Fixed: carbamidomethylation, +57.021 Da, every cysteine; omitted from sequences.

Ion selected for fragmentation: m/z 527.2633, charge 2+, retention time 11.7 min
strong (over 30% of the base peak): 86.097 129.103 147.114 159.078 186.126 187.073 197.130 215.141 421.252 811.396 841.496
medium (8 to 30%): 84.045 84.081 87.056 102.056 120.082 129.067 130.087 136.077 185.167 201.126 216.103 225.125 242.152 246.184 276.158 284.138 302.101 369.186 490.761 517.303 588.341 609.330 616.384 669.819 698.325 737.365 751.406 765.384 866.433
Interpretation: EISDAYEVK - 99%
Theoretical neutral mass: 1052.5026 Da
Share of listed intensity explained: 39%
Bond coverage: 4 of 8
From protein: Protein SCP160 (SCP160, P06105)
Protein positions: 202-210
Taxon: Saccharomyces cerevisiae
Precursor neutral mass: 1052.512 Da
Order not fixed by the main ion series: E1-I2, S3-D4, A5-E7
Interpreted peaks: imm(E-H2O) = 84.045 | imm(K-NH3) = 84.081 | imm(L/I) = 86.097 | a1 = 102.056 | y1-H2O = 129.103 | y1-NH3 = 130.087 | imm(Y) = 136.077 | y1 = 147.114 | a2 = 215.141 | b2-H2O = 225.125 | y2 = 246.184 | y5 = 609.330 | y7 = 811.396

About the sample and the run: organism=Saccharomyces cerevisiae. Freeze-dried yeast cells lysed in SDS buffer with heat and sonication, SP3 trypsin digestion; nanoflow C18 reversed-phase LC (26 min gradient) on Orbitrap Fusion, DDA, label-free (MaxQuant LFQ). Experimental condition: method: nano C18 LC, Orbitrap Fusion DDA, label-free. Protease for the digest: trypsin. MS/MS fragmentation: HCD.